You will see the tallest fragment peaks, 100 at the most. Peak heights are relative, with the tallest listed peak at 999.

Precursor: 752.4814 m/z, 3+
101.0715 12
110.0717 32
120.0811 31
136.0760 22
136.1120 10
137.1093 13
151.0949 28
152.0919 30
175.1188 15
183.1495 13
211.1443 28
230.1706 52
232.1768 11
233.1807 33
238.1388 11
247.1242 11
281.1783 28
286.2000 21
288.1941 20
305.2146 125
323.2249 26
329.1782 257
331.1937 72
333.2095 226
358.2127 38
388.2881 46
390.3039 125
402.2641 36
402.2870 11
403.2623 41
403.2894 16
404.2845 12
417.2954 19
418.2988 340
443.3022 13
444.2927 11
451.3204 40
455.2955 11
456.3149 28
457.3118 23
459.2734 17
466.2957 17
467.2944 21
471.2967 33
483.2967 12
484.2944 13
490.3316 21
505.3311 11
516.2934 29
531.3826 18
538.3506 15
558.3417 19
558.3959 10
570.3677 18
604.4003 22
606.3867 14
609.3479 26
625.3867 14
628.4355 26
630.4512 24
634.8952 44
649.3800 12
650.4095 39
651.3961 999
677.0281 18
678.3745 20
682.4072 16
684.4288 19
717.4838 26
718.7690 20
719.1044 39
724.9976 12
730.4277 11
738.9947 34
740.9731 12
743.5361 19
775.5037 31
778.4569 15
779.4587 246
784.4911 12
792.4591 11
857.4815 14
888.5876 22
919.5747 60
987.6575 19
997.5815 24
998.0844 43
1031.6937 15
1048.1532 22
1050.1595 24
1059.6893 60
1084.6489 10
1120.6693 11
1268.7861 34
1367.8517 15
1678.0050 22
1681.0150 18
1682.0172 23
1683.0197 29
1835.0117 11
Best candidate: [+304.2071]-IPLFLVGK[+304.2071]PGSSK[+304.2071]
Estimated probability: 99%
PTMs: a TMTpro tag on the N-terminus, a TMTpro tag on K8 and a TMTpro tag on K13
Calculated mass: 2254.4235 Da
Precursor error: -0.5 ppm
Intensity explained: 31%
Cleavages seen: 11 of 12
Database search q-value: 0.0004
Measured neutral mass: 2254.422 Da
Residues the ladder does not order: P2-L3
Annotated peaks: immonium F (120.08); intact tag (305.21); internal PLF (358.21); a1 (390.30); b1 (418.30); y1 (451.32); internal PLFL (471.30); y2 (538.35); internal PLFLV (570.37); y6++ (606.39); y3 (625.39); b3 (628.44); y7++ (634.90); y4 (682.41); y8++ (684.43); b8++ (738.99); y9++ (740.97); b4 (775.50); y5 (779.46); b5 (888.59); y12++ (919.57); b6 (987.66); y7 (1268.79); y8 (1367.85)

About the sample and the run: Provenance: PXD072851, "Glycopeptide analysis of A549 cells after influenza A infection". Sample details: organism: Homo sapiens; influenza A virus; strain: A549; material: cells; fraction: F13. The peptides come from proteins digested with trypsin. The experiment used HCD for fragmentation.